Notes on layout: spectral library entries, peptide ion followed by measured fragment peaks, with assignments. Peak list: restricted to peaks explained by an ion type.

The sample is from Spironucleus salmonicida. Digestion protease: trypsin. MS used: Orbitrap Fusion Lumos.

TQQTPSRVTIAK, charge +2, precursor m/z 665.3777
1183.6454 (314)(b11)  1112.6090 (315)(b10)  1100.6454 (805)(y10)
1084.6101 (366)(a10)  1083.6177 (159)(y10-NH3)  999.5273 (277)(b9)
972.5858 (452)(y9)  871.5365 (1000)(y8)  358.1721 (164)(b3)
331.2338 (151)(y3)  230.1135 (689)(b2)  218.1501 (407)(y2)
147.1129 (142)(y1)  130.0864 (51)(y1-NH3)  129.1022 (108)(y1-H2O)
Estimated confidence: 99%

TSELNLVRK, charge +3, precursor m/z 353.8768
871.5361 (19)(y7)  853.5225 (20)(y7-H2O)  742.4932 (588)(y6)
725.4719 (123)(y6-NH3)  629.4092 (1000)(y5)  612.3824 (235)(y5-NH3)
515.3666 (407)(y4)  479.7881 (217)(y8^2)  470.7832 (40)(y8-H2O^2)
436.2718 (102)(y7^2)  427.2668 (148)(y7-H2O^2)  402.2823 (494)(y3)
385.2553 (43)(y3-NH3)  371.7503 (216)(y6^2)  363.2370 (35)(y6-NH3^2)
318.1300 (39)(b3)  315.2081 (36)(y5^2)  303.2138 (166)(y2)
300.1188 (68)(b3-H2O)  286.1870 (52)(y2-NH3)  243.1340 (29)(EL internal)
228.1343 (87)(LN internal)  225.1234 (36)(EL-H2O internal)  217.0819 (348)(SE internal)
215.1390 (159)(EL-CO internal)  200.1395 (52)(LN-CO internal)  189.0870 (325)(b2)
171.0764 (110)(b2-H2O)  161.0920 (160)(a2)  147.1129 (27)(y1)
Estimated confidence: 99%